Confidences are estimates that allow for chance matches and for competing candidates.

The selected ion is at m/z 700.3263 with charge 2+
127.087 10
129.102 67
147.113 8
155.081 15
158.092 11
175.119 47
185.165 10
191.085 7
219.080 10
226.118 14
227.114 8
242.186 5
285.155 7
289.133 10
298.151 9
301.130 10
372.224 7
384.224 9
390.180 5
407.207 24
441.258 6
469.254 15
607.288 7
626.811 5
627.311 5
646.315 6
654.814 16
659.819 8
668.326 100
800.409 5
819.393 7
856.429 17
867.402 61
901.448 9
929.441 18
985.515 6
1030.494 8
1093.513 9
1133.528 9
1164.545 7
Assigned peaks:
m/z 175.12: y1
m/z 407.21: y3
m/z 607.29: y5
m/z 867.40: y7
m/z 626.81: y11^2
m/z 219.08: b2
m/z 158.09: y1-NH3
m/z 289.13: y2-NH3
m/z 390.18: y3-NH3
m/z 1093.51: y9-NH3
m/z 1164.55: y10-NH3
m/z 155.08: b2-CH4SO
m/z 226.12: b3-CH4SO
m/z 469.25: b5-CH4SO
m/z 800.41: b8-CH4SO
m/z 929.44: b9-CH4SO
m/z 1030.49: b10-CH4SO
m/z 191.09: a2
m/z 668.33: precursor-CH4SO^2
m/z 627.31: y11^2 13C
Possible peptides:
  M(ox)AASRPYAETMR: 99%
PTMs: oxidation on M1
Elemental formula: C57H94N18O19S2
Monoisotopic mass: 1398.6384 Da
Precursor error: -0.3 ppm
Share of listed intensity explained: 62%
Backbone bonds with an ion: 6 of 11
Source protein: ATP synthase gamma chain (atpG, B4F0E6)
Protein's organism: Proteus mirabilis
Observed mass: 1398.638 Da
Residues the ladder does not order: A3-R5, P6-Y7, A8-E9, T10-M11

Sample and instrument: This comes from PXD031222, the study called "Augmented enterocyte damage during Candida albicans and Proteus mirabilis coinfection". The study covers Candida albicans and Proteus mirabilis HI4320. Sample conditions: strain: HI4320; medium: KBM cell culture medium; treatment: none (unconditioned medium); time: 5 h. The proteins had been digested by trypsin. The measurements were made on Q Exactive HF.